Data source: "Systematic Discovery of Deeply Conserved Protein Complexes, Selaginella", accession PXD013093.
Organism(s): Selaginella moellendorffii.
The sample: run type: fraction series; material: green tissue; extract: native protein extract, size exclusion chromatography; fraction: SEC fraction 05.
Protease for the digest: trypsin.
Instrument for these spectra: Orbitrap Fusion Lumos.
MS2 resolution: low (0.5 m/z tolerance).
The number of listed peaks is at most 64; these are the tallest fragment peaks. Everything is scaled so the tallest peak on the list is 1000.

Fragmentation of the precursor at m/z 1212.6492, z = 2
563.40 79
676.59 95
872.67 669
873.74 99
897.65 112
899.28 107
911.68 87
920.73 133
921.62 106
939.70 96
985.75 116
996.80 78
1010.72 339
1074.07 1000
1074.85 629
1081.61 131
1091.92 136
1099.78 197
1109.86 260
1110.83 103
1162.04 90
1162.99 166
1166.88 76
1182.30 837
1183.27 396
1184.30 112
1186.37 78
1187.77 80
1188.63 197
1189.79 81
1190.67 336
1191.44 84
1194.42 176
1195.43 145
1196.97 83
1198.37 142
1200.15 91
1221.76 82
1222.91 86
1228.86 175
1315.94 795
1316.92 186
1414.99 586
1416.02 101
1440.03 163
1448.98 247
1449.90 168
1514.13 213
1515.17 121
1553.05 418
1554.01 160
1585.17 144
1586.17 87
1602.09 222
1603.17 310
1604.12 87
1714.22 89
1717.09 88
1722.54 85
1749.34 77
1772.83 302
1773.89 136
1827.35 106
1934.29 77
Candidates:
1. VVGDQVLEAVVSENLPVLATDEK	likely, 70%
2. AIGDQILEAVVSENLPVLATDEK	unlikely, 30%
The fragments do not clearly separate these candidates.
Peak annotations under the best match:
m/z 563.40: y5
m/z 676.59: y6
m/z 872.67: y8
m/z 873.74: y8+i
m/z 911.68: b9
m/z 985.75: y9
m/z 1010.72: b10
m/z 1099.78: y10
m/z 1109.86: b11
m/z 1110.83: b11+i
m/z 1196.97: b12
m/z 1228.86: y11
m/z 1315.94: y12
m/z 1316.92: y12+i
m/z 1414.99: y13
m/z 1416.02: y13+i
m/z 1440.03: b14
m/z 1514.13: y14
m/z 1515.17: y14+i
m/z 1553.05: b15
m/z 1554.01: b15+i
m/z 1585.17: y15
m/z 1586.17: y15+i
m/z 1714.22: y16
m/z 1749.34: b17